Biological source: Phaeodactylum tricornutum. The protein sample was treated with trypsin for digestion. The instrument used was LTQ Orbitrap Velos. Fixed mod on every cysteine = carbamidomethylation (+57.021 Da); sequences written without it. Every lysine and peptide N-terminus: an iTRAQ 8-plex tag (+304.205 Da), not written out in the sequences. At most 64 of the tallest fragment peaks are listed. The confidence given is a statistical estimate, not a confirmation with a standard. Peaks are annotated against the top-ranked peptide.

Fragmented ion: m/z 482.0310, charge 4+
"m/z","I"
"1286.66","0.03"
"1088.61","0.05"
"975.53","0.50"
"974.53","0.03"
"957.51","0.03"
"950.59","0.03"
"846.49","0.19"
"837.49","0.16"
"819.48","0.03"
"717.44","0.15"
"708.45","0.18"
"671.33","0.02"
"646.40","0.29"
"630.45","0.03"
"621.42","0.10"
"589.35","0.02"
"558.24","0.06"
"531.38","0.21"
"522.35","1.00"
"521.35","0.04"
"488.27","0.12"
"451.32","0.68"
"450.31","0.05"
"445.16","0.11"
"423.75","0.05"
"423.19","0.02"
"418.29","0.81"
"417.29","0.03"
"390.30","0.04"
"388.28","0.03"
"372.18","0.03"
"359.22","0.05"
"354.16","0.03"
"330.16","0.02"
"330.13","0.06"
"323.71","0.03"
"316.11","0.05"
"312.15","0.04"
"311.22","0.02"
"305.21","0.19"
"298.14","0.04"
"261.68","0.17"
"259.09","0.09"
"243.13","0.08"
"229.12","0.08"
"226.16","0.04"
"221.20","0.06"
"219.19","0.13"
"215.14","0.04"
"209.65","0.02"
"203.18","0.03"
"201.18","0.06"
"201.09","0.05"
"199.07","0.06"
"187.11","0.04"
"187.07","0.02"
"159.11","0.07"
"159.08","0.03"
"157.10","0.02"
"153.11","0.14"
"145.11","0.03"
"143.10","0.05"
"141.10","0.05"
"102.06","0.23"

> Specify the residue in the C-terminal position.
K (lysine).

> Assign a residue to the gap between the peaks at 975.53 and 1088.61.
The gap equals 113.08 and corresponds to leucine or isoleucine (L/I), which has a residue mass of 113.08.

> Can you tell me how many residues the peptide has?
Peptide length = 12 residues.

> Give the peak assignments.
y1 at 451.32, y1(2+) at 226.16, y2 at 522.35, y2(2+) at 261.68, y3 at 621.42, y3(2+) at 311.22, y4 at 708.45, y5 at 837.49, y6 at 950.59, b1 at 418.29, b2 at 531.38, b3 at 646.40, b4 at 717.44, b5 at 846.49, b6 at 975.53, b7 at 1088.61, y5-18 at 819.48, b6-18 at 957.51, b9-18 at 1286.66, a1 at 390.30, int(DA-28) at 159.08, int(SV-28) at 159.11, int(DA) at 187.07, int(SV) at 187.11, int(AE) at 201.09, int(EI-28) at 215.14, int(LD) at 229.12, int(EI) at 243.13, int(EE) at 259.09, int(DAE) at 316.11, int(AEE) at 330.13, int(EEI-18) at 354.16, int(EEI) at 372.18, int(DAEE) at 445.16, E immonium at 102.06, intact tag at 305.21

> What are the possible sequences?
LLDAEEIESVAK [confident]

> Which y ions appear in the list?
y1, y2, y3, y4, y5 and y6.

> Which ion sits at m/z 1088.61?
Peak m/z 1088.61 -> b7: the first 7 residues (LLDAEEI), charge 1+.

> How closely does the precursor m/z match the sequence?
Expected m/z 482.0317; deviation -1.5 ppm.